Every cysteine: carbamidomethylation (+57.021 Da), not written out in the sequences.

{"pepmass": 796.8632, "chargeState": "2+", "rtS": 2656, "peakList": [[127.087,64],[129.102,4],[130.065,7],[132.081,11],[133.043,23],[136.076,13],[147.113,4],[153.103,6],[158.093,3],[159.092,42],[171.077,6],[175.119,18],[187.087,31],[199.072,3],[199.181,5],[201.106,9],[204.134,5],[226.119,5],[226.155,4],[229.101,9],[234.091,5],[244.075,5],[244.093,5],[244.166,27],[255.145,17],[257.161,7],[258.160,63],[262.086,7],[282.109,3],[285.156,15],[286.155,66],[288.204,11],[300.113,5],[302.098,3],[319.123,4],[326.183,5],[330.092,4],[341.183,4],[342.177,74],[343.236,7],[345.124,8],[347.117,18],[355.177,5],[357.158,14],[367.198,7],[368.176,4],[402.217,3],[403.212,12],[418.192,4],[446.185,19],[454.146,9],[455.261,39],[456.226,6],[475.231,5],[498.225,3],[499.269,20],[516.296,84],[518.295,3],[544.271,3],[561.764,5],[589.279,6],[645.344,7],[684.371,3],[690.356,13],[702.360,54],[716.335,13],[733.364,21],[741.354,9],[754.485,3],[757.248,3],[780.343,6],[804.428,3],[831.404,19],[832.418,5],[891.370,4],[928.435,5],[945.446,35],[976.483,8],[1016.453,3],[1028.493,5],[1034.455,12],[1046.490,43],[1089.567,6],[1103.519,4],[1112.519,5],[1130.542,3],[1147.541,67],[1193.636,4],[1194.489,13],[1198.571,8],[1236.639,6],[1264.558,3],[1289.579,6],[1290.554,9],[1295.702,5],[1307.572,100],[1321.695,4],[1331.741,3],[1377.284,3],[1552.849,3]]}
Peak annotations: 288.204 y2, 516.296 y4, 645.344 y5, 702.360 y6, 831.404 y7, 945.446 y8, 1046.490 y9, 1147.541 y10, 1307.572 y11, 286.155 b2, 446.185 b3, 891.370 b7, 402.217 y3-NH3, 499.269 y4-NH3, 1290.554 y11-NH3, 258.160 a2, 418.192 a3, 201.106 internal-PM-CO, 229.101 internal-PM, 234.091 internal-CT-CO, 244.075 internal-CT-H2O, 244.093 internal-NE, 262.086 internal-CT, 319.123 internal-WC-CO, 347.117 internal-WC, 133.043 C(cam) immonium, 159.092 W immonium
Plausible peptides:
1) VWCTTNEGEPMRI	very strong
Calculated monoisotopic mass: 1591.7123 Da
Bond coverage: 9 of 12
Protein match: E3 ubiquitin-protein ligase UBR4 (UBR4, Q5T4S7)
Residues: 4428-4440
Stretches of unproven order: V1-W2, P10-M11, R12-I13

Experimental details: Sample source (organism): Homo sapiens. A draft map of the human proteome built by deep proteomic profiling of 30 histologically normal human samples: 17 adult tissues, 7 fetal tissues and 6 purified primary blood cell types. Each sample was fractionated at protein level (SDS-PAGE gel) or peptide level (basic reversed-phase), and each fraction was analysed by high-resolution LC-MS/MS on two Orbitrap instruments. Fragmentation method: HCD.